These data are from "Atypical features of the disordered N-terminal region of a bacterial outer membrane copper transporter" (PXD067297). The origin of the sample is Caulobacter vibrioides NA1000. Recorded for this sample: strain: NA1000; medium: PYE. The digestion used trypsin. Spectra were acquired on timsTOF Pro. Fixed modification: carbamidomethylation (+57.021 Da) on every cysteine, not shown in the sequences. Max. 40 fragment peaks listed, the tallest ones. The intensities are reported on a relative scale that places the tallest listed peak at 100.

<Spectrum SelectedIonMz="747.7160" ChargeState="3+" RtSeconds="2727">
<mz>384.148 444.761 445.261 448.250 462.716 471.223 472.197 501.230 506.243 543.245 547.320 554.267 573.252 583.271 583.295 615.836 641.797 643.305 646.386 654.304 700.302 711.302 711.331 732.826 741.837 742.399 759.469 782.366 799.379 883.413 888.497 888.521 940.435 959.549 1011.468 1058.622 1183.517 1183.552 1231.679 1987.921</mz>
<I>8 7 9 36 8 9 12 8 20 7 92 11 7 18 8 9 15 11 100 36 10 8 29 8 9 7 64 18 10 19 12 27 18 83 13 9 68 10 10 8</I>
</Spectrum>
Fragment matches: 444.761 (y8++); 448.250 (y4); 547.320 (y5); 583.271 (b6); 615.836 (y12++); 646.386 (y6); 654.304 (b7); 711.331 (b8); 759.469 (y7); 782.366 (b9); 883.413 (b10); 888.521 (y8); 940.435 (b11); 959.549 (y9); 1011.468 (b12); 1058.622 (y10); 1183.517 (b14)
Rank 1: APEADVAGATGAN[Deamidated]GVAELVVTATR - 95%
Modifications: deamidation on N13
Monoisotopic mass: 2240.1285 Da
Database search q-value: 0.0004
From protein: Vitamin B12 receptor (CCNA_01826, A0A0H3C7I0)
Species: Caulobacter vibrioides
Measured neutral mass: 2240.126 Da
Order not fixed by the main ion series: A1-V6, N13-G14, T21-R24